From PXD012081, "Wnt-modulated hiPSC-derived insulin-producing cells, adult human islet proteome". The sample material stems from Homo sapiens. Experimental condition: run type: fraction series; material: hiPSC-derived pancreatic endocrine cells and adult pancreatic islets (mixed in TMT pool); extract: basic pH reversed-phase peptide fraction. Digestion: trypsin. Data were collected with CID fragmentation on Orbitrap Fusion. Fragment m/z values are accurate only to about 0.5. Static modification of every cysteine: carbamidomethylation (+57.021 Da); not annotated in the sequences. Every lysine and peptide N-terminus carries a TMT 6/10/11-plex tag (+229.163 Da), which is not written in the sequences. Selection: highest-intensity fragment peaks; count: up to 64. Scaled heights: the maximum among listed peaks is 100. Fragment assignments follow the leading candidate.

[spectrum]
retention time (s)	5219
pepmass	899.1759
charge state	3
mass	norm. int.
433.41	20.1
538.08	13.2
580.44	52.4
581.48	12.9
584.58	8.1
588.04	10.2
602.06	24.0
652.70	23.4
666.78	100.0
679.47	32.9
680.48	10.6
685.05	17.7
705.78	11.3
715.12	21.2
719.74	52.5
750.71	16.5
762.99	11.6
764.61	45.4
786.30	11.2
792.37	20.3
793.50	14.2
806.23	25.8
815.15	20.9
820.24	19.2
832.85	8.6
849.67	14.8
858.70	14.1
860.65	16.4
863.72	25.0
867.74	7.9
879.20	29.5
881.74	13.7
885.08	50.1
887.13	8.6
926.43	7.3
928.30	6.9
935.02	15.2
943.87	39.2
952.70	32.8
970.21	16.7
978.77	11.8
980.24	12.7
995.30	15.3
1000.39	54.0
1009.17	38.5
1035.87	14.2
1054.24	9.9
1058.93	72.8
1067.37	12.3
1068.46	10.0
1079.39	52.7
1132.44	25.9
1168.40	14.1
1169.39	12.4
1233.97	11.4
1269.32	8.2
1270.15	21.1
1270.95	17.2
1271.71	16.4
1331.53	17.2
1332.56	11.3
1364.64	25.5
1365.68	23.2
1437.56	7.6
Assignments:
433.41	y2+ +GK
580.44	y3+ +F
679.47	y4+ +V
792.37	y5+ +L
1364.64	y11+
1054.24	y15++
538.08	b5++
602.06	b6++ +Q
1331.53	b7+ +E
666.78	b7++
715.12	b8++ +P
764.61	b9++ +V
815.15	b10++ +T
858.70	b11++ +S
952.70	b13++ +TS
1009.17	b14++ +L
1058.93	b15++ +V
1132.44	b16++ +F
928.30	b4-H2O+
581.48	y3+ isotope
680.48	y4+ isotope
1332.56	b7+ isotope
1365.68	y11+ isotope
What it could be:
- TEEKQQEPVTSTSLVFGK (almost certain)
Modified residues: only the fixed ones
Molecular formula: C111[13C]12H202N25[15N]3O38
Calculated monoisotopic mass: 2694.5048 Da
Matched intensity: 46%
Bond coverage: 12 of 17
Source protein: Nuclear pore complex protein Nup153 (NUP153, P49790)
Residues: 1103-1120
Taxon: Homo sapiens